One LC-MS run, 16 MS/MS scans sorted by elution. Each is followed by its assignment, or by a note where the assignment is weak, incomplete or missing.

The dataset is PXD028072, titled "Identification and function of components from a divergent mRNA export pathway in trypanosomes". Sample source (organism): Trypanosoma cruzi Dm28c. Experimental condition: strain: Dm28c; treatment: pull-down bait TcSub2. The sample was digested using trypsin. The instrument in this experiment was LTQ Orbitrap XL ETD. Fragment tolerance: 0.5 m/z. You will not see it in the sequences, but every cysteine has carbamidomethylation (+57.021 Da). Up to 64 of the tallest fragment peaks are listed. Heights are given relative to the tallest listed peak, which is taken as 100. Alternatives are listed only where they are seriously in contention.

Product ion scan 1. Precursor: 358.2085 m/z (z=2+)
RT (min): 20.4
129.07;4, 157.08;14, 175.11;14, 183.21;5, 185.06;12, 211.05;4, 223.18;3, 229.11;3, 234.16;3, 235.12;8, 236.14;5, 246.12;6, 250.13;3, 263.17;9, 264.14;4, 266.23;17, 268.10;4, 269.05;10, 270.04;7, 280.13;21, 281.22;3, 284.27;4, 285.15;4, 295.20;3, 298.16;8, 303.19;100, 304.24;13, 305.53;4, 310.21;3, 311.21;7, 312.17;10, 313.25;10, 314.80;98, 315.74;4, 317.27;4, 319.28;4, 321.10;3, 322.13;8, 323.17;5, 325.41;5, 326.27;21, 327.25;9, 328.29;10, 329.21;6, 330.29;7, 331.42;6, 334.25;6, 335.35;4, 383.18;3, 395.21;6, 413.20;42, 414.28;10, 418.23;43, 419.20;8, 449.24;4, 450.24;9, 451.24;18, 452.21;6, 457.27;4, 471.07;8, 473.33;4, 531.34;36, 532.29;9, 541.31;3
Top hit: LALDAGR
Posterior probability: 30%
Neutral mass: 714.402 Da
Fragment ions:
175.11 y1
303.19 y3
418.23 y4
531.34 y5
266.23 y5 2+
185.06 b2
298.16 b3
413.20 b4
541.31 b6
280.13 b3-H2O
395.21 b4-H2O
157.08 y1-H2O or a2
414.28 b4 iso1
419.20 y4 iso1
532.29 y5 iso1

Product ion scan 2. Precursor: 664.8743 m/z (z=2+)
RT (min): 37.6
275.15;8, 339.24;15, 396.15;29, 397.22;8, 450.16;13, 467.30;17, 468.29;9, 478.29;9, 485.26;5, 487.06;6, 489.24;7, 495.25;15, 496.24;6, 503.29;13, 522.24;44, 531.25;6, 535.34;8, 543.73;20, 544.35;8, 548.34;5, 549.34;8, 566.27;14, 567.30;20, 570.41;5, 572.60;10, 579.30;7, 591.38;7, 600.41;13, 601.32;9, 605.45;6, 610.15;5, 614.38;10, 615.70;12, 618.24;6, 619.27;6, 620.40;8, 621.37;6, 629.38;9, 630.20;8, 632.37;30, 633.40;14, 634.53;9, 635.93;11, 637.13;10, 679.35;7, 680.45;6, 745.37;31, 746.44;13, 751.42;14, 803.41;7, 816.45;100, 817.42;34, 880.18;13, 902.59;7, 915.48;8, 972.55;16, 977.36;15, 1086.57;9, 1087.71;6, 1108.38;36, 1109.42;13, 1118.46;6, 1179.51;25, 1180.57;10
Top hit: ELNGVAIEVEKK
Posterior probability: 99%
Mods: none | Explained intensity: 48% | Neutral mass: 1327.734 Da
Fragment ions:
275.15 y2
503.29 y4
632.37 y5
745.37 y6
816.45 y7
915.48 y8
972.55 y9
1086.57 y10
543.73 y10 2+
600.41 y11 2+
614.38 y5-H2O
591.38 y11-H2O 2+
396.15 b4-H2O
495.25 b5-H2O
566.27 b6-H2O
567.30 b6-NH3
679.35 b7-H2O
633.40 y5 iso1
746.44 y6 iso1
817.42 y7 iso1
1087.71 y10 iso1

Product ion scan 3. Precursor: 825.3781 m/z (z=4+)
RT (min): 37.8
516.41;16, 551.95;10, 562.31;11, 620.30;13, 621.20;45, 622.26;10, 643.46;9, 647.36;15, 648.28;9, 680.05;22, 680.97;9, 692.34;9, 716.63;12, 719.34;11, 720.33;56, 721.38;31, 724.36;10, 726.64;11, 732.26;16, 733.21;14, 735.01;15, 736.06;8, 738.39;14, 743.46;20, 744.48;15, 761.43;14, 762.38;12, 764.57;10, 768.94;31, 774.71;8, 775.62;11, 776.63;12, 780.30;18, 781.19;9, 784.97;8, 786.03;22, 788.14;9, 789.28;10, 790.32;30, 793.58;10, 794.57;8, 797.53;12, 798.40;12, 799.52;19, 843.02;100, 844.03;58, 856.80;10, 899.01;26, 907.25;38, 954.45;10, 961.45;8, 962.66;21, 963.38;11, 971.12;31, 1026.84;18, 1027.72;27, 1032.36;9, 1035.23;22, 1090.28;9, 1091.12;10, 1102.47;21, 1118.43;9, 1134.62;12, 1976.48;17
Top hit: M(+15.99)FAHGGDPMAAQQQQPGVM(+15.99)APTSGQPHQFSK
Posterior probability: 80%
Other candidates: MFAHGGDPM(+15.99)AAQQQQPGVM(+15.99)APTSGQPHQFSK 10%
Same sequence; the site is what is uncertain.
Neutral mass: 3297.483 Da
Fragment ions (best match):
743.46 y6
716.63 y13 2+
843.02 y16 2+
907.25 y17 2+
971.12 y18 2+
1035.23 y19 2+
1134.62 y21 2+
732.26 b7
516.41 b10 2+
1102.47 b11
551.95 b11 2+
680.05 b13 2+
1090.28 y20-H2O 2+
856.80 b16 2+ or y24 3+

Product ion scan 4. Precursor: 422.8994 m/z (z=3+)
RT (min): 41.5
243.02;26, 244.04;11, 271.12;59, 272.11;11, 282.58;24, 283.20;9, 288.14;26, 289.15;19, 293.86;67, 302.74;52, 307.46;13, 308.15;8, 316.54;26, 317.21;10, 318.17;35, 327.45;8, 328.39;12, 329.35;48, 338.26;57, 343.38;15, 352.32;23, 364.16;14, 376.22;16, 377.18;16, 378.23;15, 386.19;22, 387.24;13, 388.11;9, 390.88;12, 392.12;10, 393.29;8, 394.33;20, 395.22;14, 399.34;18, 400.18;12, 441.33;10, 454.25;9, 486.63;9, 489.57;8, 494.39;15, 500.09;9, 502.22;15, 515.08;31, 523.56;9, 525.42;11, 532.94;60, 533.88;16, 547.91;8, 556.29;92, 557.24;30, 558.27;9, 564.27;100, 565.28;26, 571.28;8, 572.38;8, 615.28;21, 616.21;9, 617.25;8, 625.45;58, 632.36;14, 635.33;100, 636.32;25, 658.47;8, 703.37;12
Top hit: QKDFLAFQAAK
Posterior probability: 90%
Mods: none | Explained intensity: 27% | Neutral mass: 1265.676 Da
Fragment ions:
564.27 y5
635.33 y6
318.17 y6 2+
632.36 b5
703.37 b6
352.32 b6 2+
525.42 b9 2+
271.12 y3-H2O
565.28 y5 iso1
636.32 y6 iso1

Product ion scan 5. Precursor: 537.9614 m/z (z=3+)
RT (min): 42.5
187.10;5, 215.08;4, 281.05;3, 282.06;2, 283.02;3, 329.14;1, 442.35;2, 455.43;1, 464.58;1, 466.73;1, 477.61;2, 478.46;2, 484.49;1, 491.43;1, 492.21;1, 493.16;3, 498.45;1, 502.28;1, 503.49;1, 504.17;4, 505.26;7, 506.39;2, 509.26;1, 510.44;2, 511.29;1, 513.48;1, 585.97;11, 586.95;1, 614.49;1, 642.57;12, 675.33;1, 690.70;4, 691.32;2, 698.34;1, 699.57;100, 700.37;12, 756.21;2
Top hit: TLNLDTPQDTLRPK
Posterior probability: 95%
Mods: none | Explained intensity: 66% | Neutral mass: 1610.862 Da
Fragment ions:
477.61 y8 2+
585.97 y10 2+
642.57 y11 2+
699.57 y12 2+
215.08 b2
187.10 a2

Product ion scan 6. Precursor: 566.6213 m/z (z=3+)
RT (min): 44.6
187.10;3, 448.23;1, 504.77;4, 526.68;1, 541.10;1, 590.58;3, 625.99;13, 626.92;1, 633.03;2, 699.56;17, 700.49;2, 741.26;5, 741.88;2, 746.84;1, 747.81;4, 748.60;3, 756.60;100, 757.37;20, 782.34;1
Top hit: SVNFAQERYDEIVK
Posterior probability: 90%
Mods: none | Explained intensity: 76% | Neutral mass: 1696.842 Da
Fragment ions:
590.58 y9 2+
625.99 y10 2+
699.56 y11 2+
756.60 y12 2+
504.77 y12 3+
187.10 b2
448.23 b4

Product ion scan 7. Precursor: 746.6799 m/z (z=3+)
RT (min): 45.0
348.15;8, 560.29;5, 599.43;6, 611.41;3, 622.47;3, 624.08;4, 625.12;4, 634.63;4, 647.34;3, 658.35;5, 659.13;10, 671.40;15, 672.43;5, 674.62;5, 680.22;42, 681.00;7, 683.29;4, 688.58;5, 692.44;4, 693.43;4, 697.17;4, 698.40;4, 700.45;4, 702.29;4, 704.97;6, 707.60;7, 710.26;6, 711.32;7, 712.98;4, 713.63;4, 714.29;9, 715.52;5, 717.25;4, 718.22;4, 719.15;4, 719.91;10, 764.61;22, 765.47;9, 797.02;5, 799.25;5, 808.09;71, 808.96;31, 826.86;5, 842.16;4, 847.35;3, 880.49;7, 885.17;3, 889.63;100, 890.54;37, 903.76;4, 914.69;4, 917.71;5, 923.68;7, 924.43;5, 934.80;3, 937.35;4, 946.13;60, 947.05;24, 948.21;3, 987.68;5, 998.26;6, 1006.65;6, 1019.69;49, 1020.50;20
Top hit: AEM(+15.99)LYSGESGPDDKYYVGIK
Posterior probability: 90%
Mods: oxidation on M3 | Explained intensity: 51% | Neutral mass: 2237.018 Da
Fragment ions:
671.40 y12 2+
764.61 y14 2+
808.09 y15 2+
889.63 y16 2+
946.13 y17 2+
1019.69 y18 2+
680.22 y18 3+
348.15 b3
711.32 b6

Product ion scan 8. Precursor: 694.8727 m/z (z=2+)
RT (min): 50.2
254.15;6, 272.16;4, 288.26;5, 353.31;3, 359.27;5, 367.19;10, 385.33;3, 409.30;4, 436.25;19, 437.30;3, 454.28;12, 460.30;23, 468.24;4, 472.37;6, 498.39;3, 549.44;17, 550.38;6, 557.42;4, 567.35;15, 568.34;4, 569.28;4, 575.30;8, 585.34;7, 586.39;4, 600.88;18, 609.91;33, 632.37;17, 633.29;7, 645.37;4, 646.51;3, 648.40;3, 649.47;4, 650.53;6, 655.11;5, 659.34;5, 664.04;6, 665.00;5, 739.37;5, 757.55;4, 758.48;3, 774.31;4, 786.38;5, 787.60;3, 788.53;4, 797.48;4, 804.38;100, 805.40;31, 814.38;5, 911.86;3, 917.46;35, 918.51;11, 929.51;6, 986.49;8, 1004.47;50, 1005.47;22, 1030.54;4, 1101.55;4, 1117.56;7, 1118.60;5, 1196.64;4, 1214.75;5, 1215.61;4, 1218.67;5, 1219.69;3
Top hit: none found
Neutral mass: 1387.731 Da

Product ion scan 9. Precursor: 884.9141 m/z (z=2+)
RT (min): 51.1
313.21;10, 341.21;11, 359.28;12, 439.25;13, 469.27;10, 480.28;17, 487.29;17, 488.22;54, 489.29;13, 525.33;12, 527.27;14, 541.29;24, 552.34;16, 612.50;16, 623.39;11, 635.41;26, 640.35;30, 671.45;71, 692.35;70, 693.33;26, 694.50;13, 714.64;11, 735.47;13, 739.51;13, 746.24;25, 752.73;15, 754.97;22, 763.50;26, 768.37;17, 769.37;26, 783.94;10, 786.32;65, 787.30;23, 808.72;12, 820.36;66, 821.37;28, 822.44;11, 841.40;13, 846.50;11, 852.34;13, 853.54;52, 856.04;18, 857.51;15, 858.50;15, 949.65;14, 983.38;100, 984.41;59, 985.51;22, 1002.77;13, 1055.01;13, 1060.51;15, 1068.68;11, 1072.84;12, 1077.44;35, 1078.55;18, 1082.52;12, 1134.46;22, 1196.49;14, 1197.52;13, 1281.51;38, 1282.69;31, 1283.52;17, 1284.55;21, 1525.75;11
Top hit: DVAEASNVYGAGFPM(+15.99)PK
Posterior probability: 99%
Mods: oxidation on M15 | Explained intensity: 50% | Neutral mass: 1767.814 Da
Fragment ions:
488.22 y4
635.41 y5
692.35 y6
820.36 y8
983.38 y9
1082.52 y10
1196.49 y11
786.32 b8
1077.44 b11
1134.46 b12
1281.51 b13
1525.75 b15
768.37 b8-H2O
1060.51 b11-NH3
489.29 y4 iso1
693.33 y6 iso1
787.30 b8 iso1
821.37 y8 iso1
984.41 y9 iso1
1078.55 b11 iso1
1282.69 b13 iso1

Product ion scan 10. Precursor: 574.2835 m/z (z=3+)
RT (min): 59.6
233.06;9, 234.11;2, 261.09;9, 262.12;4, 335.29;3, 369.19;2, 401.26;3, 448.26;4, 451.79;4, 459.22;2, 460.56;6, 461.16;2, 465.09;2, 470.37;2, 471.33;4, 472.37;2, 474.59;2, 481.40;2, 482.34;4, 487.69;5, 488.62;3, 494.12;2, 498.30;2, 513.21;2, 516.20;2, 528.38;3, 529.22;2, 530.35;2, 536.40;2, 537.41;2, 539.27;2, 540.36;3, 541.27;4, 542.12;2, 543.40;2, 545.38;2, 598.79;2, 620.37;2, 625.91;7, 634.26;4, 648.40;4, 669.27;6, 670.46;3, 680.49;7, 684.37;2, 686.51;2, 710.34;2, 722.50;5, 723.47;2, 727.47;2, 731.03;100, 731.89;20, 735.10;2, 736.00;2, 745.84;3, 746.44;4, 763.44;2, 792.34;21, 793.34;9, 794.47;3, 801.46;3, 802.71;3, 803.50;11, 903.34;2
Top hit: FIPISGWQGDNMIDK
Posterior probability: 99%
Mods: none | Explained intensity: 49% | Neutral mass: 1719.829 Da
Fragment ions:
792.34 y7
625.91 y11 2+
731.03 y13 2+
261.09 b2
471.33 b4
801.46 b7
401.26 b7 2+
540.36 b5-H2O
233.06 a2
472.37 b4 iso1
793.34 y7 iso1

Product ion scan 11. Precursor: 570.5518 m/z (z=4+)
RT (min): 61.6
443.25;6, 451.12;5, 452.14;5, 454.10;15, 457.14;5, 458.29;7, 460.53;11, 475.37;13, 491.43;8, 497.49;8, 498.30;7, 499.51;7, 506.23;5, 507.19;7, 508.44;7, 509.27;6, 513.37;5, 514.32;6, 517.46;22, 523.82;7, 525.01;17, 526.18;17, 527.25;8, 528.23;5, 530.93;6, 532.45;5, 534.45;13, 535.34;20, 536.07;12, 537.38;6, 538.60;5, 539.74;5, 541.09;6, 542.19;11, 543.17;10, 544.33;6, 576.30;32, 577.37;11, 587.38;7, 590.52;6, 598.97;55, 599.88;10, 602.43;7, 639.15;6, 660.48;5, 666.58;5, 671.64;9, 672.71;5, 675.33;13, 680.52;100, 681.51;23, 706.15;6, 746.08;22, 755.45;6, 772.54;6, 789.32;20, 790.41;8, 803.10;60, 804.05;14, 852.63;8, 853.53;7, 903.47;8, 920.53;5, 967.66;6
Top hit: AKLTLHGLAQYYMNVTEAQK
Posterior probability: 90%
Mods: none | Explained intensity: 51% | Neutral mass: 2278.178 Da
Fragment ions:
475.37 y4
576.30 y5
675.33 y6
789.32 y7
920.53 y8
542.19 y9 2+
517.46 b10 2+
598.97 b11 2+
680.52 b12 2+
454.10 b12 3+
746.08 b13 2+
803.10 b14 2+
903.47 y8-NH3 or b16 2+
577.37 y5 iso1
790.41 y7 iso1

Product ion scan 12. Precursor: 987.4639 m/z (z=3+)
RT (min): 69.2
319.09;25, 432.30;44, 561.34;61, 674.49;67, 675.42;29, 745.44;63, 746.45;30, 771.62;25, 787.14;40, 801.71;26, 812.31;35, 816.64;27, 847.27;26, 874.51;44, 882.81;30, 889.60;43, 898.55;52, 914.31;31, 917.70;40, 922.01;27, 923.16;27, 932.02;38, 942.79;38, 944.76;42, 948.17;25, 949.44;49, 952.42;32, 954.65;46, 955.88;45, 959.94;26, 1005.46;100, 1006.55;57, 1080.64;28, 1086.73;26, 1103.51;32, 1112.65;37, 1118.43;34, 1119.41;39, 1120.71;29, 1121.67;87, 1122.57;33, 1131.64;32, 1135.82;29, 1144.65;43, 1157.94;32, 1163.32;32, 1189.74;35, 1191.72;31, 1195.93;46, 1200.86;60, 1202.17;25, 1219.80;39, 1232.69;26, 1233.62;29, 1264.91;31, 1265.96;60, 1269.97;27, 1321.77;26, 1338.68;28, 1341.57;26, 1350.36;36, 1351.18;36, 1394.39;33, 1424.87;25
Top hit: no confident match
Neutral mass: 2959.370 Da

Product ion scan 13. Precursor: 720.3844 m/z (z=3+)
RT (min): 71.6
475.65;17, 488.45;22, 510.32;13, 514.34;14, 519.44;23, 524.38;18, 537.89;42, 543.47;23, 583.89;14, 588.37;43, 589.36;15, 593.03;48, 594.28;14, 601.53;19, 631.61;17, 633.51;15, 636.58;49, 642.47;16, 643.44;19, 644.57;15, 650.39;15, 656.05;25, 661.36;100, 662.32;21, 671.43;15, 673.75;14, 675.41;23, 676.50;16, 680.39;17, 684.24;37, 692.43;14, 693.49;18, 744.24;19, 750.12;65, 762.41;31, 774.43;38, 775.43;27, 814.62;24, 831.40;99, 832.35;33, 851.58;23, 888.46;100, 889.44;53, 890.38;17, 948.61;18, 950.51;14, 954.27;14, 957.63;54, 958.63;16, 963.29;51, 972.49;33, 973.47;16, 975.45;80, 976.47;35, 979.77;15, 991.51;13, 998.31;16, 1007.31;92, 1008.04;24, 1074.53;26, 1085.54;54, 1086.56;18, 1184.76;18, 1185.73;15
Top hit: FSPSLETPLIVSGGWDNLVK
Posterior probability: 99%
Mods: none | Explained intensity: 68% | Neutral mass: 2158.131 Da
Fragment ions:
588.37 y5
774.43 y6
831.40 y7
888.46 y8
975.45 y9
488.45 y9 2+
1074.53 y10
537.89 y10 2+
594.28 y11 2+
750.12 y14 2+
814.62 y15 2+
963.29 y18 2+
661.36 b6
762.41 b7
972.49 b9
1085.54 b10
543.47 b10 2+
593.03 b11 2+
636.58 b12 2+
693.49 b14 2+
957.63 b18 2+
1007.31 b19 2+
948.61 b18-H2O 2+
589.36 y5 iso1
662.32 b6 iso1
832.35 y7 iso1
889.44 y8 iso1
973.47 b9 iso1
976.47 y9 iso1
1086.56 b10 iso1

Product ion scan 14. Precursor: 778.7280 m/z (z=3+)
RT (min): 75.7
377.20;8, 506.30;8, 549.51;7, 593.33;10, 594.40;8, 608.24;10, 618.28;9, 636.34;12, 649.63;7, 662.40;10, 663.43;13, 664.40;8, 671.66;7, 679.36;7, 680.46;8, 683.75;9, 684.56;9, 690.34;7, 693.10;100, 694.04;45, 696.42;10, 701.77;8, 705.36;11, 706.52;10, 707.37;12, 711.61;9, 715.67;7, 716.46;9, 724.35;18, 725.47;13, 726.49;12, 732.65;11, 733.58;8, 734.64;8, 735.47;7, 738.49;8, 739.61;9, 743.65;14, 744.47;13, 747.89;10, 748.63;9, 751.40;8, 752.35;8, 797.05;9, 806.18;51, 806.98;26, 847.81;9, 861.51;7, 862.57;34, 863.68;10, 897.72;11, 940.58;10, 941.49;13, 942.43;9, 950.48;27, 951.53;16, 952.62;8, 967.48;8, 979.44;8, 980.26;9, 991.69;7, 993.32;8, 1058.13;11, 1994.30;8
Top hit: EGFNYLPEPPSQIMQLITEK
Posterior probability: 60%
Neutral mass: 2333.162 Da
Fragment ions:
377.20 y3
693.10 y12 2+
806.18 y14 2+
724.35 b6
950.48 b8
680.46 b12 2+
979.44 b17 2+
748.63 y13-H2O 2+
797.05 y14-H2O 2+
593.33 b5-H2O
707.37 b6-NH3
696.42 a6
862.57 y7 or y15 2+
951.53 b8 iso1

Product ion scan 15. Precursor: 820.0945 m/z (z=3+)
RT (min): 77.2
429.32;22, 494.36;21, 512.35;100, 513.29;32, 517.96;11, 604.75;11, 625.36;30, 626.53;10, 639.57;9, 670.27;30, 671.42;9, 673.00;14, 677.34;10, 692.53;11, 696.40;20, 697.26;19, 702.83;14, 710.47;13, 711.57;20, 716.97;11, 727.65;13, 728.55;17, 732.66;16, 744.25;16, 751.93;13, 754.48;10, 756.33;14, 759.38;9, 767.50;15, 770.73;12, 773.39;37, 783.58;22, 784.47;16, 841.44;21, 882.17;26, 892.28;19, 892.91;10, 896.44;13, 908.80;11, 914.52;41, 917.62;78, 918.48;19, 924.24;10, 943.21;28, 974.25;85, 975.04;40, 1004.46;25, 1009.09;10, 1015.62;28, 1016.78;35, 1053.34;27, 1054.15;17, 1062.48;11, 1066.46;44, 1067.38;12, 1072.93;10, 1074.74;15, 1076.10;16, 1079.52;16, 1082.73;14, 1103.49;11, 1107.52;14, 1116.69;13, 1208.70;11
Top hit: DLVTPIMAYPSENIFAALPPGGGK
Posterior probability: 90%
Mods: none | Explained intensity: 43% | Neutral mass: 2457.262 Da
Fragment ions:
512.35 y6
625.36 y7
696.40 y8
767.50 y9
914.52 y10
1015.62 y20 2+
1066.46 y21 2+
429.32 b4
841.44 b8
1004.46 b9
882.17 b16 2+
917.62 b17 2+
974.25 b18 2+
513.29 y6 iso1
626.53 y7 iso1

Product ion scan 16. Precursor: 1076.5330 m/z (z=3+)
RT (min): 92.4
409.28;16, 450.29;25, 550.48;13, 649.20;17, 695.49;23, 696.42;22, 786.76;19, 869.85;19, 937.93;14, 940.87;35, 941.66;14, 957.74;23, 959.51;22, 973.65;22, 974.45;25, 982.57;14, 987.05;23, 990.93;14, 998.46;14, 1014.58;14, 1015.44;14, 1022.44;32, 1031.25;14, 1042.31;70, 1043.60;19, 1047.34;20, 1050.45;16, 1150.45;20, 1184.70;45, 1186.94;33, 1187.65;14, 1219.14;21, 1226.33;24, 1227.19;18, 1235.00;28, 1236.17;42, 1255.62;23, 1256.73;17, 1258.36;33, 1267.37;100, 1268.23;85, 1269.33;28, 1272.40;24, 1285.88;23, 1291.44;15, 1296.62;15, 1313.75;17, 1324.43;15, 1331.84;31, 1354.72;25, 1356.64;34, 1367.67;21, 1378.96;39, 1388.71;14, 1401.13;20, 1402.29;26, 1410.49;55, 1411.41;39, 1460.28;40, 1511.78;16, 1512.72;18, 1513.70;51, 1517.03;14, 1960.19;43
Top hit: VPIVSAQPHM(+15.99)GVGMGTHSAVALGGFQDFCLK
Posterior probability: 75%
Other candidates: VPIVSAQPHMGVGM(+15.99)GTHSAVALGGFQDFCLK 10%
Same sequence; the site is what is uncertain.
Neutral mass: 3226.577 Da
Fragment ions (best match):
1014.58 y8
1184.70 y10
1255.62 y11
1354.72 y12
1512.72 y14
998.46 y19 2+
1150.45 y22 2+
1267.37 y24 2+
1410.49 y27 2+
940.87 y27 3+
973.65 y28 3+
1043.60 y30 3+
409.28 b4
695.49 b7
937.93 b19 2+
987.05 b20 2+
1022.44 b21 2+
1401.13 y27-H2O 2+
1256.73 y11 iso1